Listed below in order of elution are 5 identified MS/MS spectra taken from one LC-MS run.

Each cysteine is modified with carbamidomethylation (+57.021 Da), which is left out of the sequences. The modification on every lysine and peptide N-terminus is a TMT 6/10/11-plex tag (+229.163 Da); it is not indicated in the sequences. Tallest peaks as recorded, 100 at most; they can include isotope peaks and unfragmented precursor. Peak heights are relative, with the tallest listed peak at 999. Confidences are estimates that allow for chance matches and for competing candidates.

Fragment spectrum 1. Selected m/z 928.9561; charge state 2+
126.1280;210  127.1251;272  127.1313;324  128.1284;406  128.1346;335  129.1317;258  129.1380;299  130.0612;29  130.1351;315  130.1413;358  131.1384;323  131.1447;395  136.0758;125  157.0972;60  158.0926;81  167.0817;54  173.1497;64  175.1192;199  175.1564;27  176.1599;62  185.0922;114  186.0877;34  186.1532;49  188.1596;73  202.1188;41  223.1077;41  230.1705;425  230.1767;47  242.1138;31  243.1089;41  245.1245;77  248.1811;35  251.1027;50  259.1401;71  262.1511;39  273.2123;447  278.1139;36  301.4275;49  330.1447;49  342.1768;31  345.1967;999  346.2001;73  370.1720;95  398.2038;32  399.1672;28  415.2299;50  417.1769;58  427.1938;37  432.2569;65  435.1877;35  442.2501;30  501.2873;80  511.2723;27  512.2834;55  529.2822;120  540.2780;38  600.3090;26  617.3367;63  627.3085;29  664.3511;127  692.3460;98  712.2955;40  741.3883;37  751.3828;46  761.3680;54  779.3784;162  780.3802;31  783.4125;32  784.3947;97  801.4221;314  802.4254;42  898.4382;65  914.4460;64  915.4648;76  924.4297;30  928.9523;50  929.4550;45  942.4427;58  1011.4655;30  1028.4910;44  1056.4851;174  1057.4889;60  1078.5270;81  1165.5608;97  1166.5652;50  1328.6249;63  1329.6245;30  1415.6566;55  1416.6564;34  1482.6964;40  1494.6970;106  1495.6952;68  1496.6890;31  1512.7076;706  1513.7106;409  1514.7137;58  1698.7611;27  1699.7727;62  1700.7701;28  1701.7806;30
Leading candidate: DPSYSYNPSGQGLSR
Est. probability: 99%
Mods: only the fixed ones; Protein match: BAG family molecular chaperone regulator 4 (Bag4, Q8CI61); Protein's organism: Mus musculus
Assignments: y1+ = 175.1192, y2+ = 262.1511, y4+ = 432.2569, y6+ = 617.3367, y8+ = 801.4221, y9+ = 915.4648, y10+ = 1078.5270, y11+ = 1165.5608, y12+ = 1328.6249, y13+ = 1415.6566, y14+ = 1512.7076, b1+ = 345.1967, b2+ = 442.2501, b3+ = 529.2822, b4+ = 692.3460, b5+ = 779.3784, b6+ = 942.4427, b7+ = 1056.4851, y1-NH3+ = 158.0926, y2-NH3+ = 245.1245, y4-NH3+ = 415.2299, y6-NH3+ = 600.3090, y8-H2O+ = 783.4125, y8-NH3+ = 784.3947, y9-NH3+ = 898.4382, y14-H2O+ = 1494.6970, b3-H2O+ = 511.2723, b5-H2O+ = 761.3680, b6-H2O+ = 924.4297, a3+ = 501.2873, a4+ = 664.3511, a5+ = 751.3828, a6+ = 914.4460, a7+ = 1028.4910, prec++ = 928.9523, PS-CO internal = 157.0972, PS-H2O internal = 167.0817, PS internal = 185.0922, GQ internal = 186.0877, SY-CO internal = 223.1077, PSG internal = 242.1138, GQG internal = 243.1089, SY internal = 251.1027, YN internal = 278.1139, PSGQ internal = 370.1720, PSGQG internal = 427.1938, PSYS internal = 435.1877, PSGQGL internal = 540.2780, PSYSYN internal = 712.2955, Imm-Y = 136.0758, intact tag = 230.1705, tag reporter = 126.1280, tag reporter = 127.1251, tag reporter = 127.1313, tag reporter = 128.1284, tag reporter = 128.1346, tag reporter = 129.1317, tag reporter = 129.1380, tag reporter = 130.1351, tag reporter = 130.1413, tag reporter = 131.1384, tag reporter = 131.1447, b1+ iso1 = 346.2001, b5+ iso1 = 780.3802, y8+ iso1 = 802.4254, prec++ iso1 = 929.4550, b7+ iso1 = 1057.4889, y11+ iso1 = 1166.5652, y12+ iso1 = 1329.6245, y13+ iso1 = 1416.6564, y14-H2O+ iso1 = 1495.6952, y14-H2O+ iso2 = 1496.6890, y14+ iso1 = 1513.7106, y14+ iso2 = 1514.7137

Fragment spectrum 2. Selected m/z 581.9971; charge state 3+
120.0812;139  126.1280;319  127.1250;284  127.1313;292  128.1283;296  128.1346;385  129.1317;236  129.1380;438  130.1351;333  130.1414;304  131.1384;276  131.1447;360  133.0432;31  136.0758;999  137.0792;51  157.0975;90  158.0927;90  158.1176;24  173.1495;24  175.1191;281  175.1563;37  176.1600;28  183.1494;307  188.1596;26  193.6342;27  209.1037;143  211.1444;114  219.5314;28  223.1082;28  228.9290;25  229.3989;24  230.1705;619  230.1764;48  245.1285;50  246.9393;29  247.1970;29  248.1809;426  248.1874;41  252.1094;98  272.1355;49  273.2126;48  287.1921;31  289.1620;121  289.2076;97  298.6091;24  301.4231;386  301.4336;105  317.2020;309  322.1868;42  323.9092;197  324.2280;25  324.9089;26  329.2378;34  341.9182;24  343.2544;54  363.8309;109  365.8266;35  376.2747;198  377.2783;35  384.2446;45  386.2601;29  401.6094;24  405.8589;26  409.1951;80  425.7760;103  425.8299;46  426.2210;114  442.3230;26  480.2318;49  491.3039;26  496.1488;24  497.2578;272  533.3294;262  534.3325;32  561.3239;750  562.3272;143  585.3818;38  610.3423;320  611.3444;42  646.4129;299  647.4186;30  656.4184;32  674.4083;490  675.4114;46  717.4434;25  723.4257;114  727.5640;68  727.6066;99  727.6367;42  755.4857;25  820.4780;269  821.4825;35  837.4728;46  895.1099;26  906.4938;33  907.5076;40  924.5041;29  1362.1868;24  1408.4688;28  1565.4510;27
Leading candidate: SPFIYSPIIAHNR
Est. probability: 99%
Mods: only the fixed ones; Protein match: Trafficking protein particle complex subunit 9 (Trappc9, Q3U0M1); Protein's organism: Mus musculus
Assignments: y1+ = 175.1191, y2+ = 289.1620, y3+ = 426.2210, y4+ = 497.2578, y5+ = 610.3423, y6+ = 723.4257, y7+ = 820.4780, y8+ = 907.5076, b1+ = 317.2020, b3+ = 561.3239, b4+ = 674.4083, b5+ = 837.4728, b6+ = 924.5041, y1-NH3+ = 158.0927, y2-NH3+ = 272.1355, y3-NH3+ = 409.1951, y4-NH3+ = 480.2318, b6-H2O+ = 906.4938, a1+ = 289.2076, a2+ = 386.2601, a3+ = 533.3294, a4+ = 646.4129, PI-CO internal = 183.1494, AH internal = 209.1037, PI internal = 211.1444, PF internal = 245.1285, HN internal = 252.1094, IAH internal = 322.1868, PII internal = 324.2280, Imm-F = 120.0812, Imm-Y = 136.0758, intact tag = 230.1705, tag reporter = 126.1280, tag reporter = 127.1250, tag reporter = 127.1313, tag reporter = 128.1283, tag reporter = 128.1346, tag reporter = 129.1317, tag reporter = 129.1380, tag reporter = 130.1351, tag reporter = 130.1414, tag reporter = 131.1384, tag reporter = 131.1447, Imm-Y iso1 = 137.0792, a3+ iso1 = 534.3325, b3+ iso1 = 562.3272, y5+ iso1 = 611.3444, a4+ iso1 = 647.4186, b4+ iso1 = 675.4114, y7+ iso1 = 821.4825

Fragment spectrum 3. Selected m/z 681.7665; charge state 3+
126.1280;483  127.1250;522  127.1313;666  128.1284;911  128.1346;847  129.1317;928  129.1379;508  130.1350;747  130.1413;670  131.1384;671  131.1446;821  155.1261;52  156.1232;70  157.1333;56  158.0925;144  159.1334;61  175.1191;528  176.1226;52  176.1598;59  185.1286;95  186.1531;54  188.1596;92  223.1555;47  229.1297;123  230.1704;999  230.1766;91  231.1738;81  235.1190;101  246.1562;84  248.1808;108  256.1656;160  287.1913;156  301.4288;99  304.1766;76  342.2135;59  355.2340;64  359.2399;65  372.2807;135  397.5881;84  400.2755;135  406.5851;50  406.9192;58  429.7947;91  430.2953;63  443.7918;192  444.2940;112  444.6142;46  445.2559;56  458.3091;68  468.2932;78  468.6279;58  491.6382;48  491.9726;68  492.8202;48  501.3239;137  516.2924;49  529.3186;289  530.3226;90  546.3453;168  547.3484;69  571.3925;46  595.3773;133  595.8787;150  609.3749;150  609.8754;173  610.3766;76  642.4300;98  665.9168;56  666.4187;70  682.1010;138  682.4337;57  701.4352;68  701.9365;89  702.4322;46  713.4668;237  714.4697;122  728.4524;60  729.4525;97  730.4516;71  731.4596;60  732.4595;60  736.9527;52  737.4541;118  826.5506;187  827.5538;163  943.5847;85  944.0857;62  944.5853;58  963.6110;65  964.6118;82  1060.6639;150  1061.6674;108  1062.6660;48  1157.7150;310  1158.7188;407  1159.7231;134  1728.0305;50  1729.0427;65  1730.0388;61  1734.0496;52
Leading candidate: GLEKPPHLAALVLAR
Est. probability: 99%
Mods: only the fixed ones; Protein match: N-acylneuraminate cytidylyltransferase (Cmas, Q99KK2); Protein's organism: Mus musculus
Assignments: y1+ = 175.1191, y2+ = 246.1562, y3+ = 359.2399, y4+ = 458.3091, y5+ = 571.3925, y6+ = 642.4300, y7+ = 713.4668, y8+ = 826.5506, y9+ = 963.6110, y10+ = 1060.6639, y11+ = 1157.7150, b1+ = 287.1913, b2+ = 400.2755, b3+ = 529.3186, b4++ = 443.7918, b7++ = 609.3749, b8++ = 665.9168, b9++ = 701.4352, b10++ = 736.9527, y1-NH3+ = 158.0925, y2-NH3+ = 229.1297, y3-NH3+ = 342.2135, a2+ = 372.2807, a3+ = 501.3239, LAA internal = 256.1656, AALV internal = 355.2340, PPHL internal = 445.2559, PPHLA internal = 516.2924, intact tag = 230.1704, tag reporter = 126.1280, tag reporter = 127.1250, tag reporter = 127.1313, tag reporter = 128.1284, tag reporter = 128.1346, tag reporter = 129.1317, tag reporter = 129.1379, tag reporter = 130.1350, tag reporter = 130.1413, tag reporter = 131.1384, tag reporter = 131.1446, y1+ iso1 = 176.1226, intact tag iso1 = 231.1738, b4++ iso1 = 444.2940, b3+ iso1 = 530.3226, b7++ iso1 = 609.8754, b7++ iso2 = 610.3766, b8++ iso1 = 666.4187, b9++ iso1 = 701.9365, b9++ iso2 = 702.4322, y7+ iso1 = 714.4697, y8+ iso1 = 827.5538, y10+ iso1 = 1061.6674, y10+ iso2 = 1062.6660, y11+ iso1 = 1158.7188, y11+ iso2 = 1159.7231

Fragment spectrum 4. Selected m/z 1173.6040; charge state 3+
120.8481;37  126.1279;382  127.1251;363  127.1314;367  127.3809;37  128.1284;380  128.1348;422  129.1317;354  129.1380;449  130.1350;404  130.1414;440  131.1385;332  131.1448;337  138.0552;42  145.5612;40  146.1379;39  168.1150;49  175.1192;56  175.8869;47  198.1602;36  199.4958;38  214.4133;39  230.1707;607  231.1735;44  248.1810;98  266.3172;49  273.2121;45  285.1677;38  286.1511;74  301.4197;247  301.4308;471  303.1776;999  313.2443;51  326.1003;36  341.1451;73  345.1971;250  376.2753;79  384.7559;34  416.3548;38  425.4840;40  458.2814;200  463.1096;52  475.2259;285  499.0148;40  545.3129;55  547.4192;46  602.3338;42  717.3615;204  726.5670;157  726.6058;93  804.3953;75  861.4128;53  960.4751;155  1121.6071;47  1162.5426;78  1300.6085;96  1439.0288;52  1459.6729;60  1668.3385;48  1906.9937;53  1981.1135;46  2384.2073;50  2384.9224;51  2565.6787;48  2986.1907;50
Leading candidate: DLSGDSGTAEDLSLLSAKPQDVGTLDGDQR
Est. probability: 90%
Mods: only the fixed ones; Protein match: Opioid growth factor receptor (Ogfr, Q99PG2); Protein's organism: Mus musculus
Assignments: y1+ = 175.1192, y2+ = 303.1776, y4+ = 475.2259, y9+ = 960.4751, y12+ = 1300.6085, y19++ = 1121.6071, b1+ = 345.1971, b2+ = 458.2814, b3+ = 545.3129, b4+ = 602.3338, b5+ = 717.3615, b6+ = 804.3953, b7+ = 861.4128, b10+ = 1162.5426, y2-H2O+ = 285.1677, y2-NH3+ = 286.1511, b13-H2O+ = 1459.6729, PQD internal = 341.1451, intact tag = 230.1707, tag reporter = 126.1279, tag reporter = 127.1251, tag reporter = 127.1314, tag reporter = 128.1284, tag reporter = 128.1348, tag reporter = 129.1317, tag reporter = 129.1380, tag reporter = 130.1350, tag reporter = 130.1414, tag reporter = 131.1385, tag reporter = 131.1448, intact tag iso1 = 231.1735

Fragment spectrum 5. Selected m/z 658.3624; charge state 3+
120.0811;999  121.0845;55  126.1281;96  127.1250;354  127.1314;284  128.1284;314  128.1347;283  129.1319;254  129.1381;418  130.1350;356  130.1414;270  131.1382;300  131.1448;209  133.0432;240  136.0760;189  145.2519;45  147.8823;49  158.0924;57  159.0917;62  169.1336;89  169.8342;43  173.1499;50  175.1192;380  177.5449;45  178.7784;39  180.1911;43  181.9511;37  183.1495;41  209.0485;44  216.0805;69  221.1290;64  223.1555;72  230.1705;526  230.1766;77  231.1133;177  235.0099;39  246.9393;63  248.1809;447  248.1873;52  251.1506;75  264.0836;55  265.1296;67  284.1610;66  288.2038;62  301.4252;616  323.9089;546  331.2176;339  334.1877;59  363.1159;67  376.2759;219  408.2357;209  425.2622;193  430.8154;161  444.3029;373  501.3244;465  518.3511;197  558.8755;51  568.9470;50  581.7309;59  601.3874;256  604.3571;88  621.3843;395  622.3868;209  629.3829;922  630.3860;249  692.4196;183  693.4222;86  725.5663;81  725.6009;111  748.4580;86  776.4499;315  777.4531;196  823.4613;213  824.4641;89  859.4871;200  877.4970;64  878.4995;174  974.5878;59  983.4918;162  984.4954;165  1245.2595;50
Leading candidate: TIGQFTLCMAPVHLR
Est. probability: 99%
Mods: only the fixed ones; Protein match: Slit homolog 3 protein (Slit3, Q9WVB4); Protein's organism: Mus musculus
Assignments: y1+ = 175.1192, y2+ = 288.2038, y3+ = 425.2622, y5+ = 621.3843, y6+ = 692.4196, y7+ = 823.4613, y8+ = 983.4918, b1+ = 331.2176, b2+ = 444.3029, b3+ = 501.3244, b4+ = 629.3829, b5+ = 776.4499, b6+ = 877.4970, y1-NH3+ = 158.0924, y3-NH3+ = 408.2357, y5-NH3+ = 604.3571, b6-H2O+ = 859.4871, a4+ = 601.3874, a5+ = 748.4580, HL-CO internal = 223.1555, HL internal = 251.1506, PVH internal = 334.1877, CMA internal = 363.1159, Imm-F = 120.0811, Imm-C(cam) = 133.0432, intact tag = 230.1705, tag reporter = 126.1281, tag reporter = 127.1250, tag reporter = 127.1314, tag reporter = 128.1284, tag reporter = 128.1347, tag reporter = 129.1319, tag reporter = 129.1381, tag reporter = 130.1350, tag reporter = 130.1414, tag reporter = 131.1382, tag reporter = 131.1448, Imm-F iso1 = 121.0845, y5+ iso1 = 622.3868, b4+ iso1 = 630.3860, y6+ iso1 = 693.4222, b5+ iso1 = 777.4531, y7+ iso1 = 824.4641, y8+ iso1 = 984.4954

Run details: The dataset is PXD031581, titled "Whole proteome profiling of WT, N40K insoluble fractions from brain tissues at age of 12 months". Taxon: Mus musculus. Digestion of the proteins employed trypsin. Measured on Q Exactive HF (HCD).